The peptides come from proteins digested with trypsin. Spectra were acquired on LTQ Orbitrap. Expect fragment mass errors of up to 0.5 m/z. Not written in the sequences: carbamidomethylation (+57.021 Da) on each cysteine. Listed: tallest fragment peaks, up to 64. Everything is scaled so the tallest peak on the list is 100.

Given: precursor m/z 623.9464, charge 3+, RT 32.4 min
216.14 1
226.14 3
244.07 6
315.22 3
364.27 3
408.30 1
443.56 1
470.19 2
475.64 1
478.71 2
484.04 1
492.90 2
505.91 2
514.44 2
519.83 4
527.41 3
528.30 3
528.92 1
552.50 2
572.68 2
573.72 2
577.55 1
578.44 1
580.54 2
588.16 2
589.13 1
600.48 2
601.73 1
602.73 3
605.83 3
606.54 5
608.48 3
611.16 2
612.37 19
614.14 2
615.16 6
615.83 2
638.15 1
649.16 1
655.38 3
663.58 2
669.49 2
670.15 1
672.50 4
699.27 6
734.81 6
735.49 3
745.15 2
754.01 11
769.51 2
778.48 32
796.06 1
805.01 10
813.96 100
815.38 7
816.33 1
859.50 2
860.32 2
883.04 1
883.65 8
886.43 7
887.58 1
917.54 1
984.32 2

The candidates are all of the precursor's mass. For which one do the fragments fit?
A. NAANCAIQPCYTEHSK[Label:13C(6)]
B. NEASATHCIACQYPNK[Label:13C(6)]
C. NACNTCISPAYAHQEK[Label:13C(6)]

Option B: NEASATHCIACQYPNK[Label:13C(6)].

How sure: 99%
Fragment assignments: 226.14 is b(2)-H2O | 244.07 is b(2) | 315.22 is b(3) | 364.27 is y(3) | 492.90 is b(9)^2+ | 527.41 is y(4) | 608.48 is b(11)^2+ | 655.38 is y(5) | 672.50 is b(12)^2+ | 699.27 is y(11)^2+ | 734.81 is y(12)^2+ | 754.01 is b(13)^2+ | 778.48 is y(13)^2+ | 805.01 is y(14)-H2O^2+ | 813.96 is y(14)^2+ | 815.38 is y(6) | 816.33 is y(6) M+1 | 886.43 is y(7) | 887.58 is y(7) M+1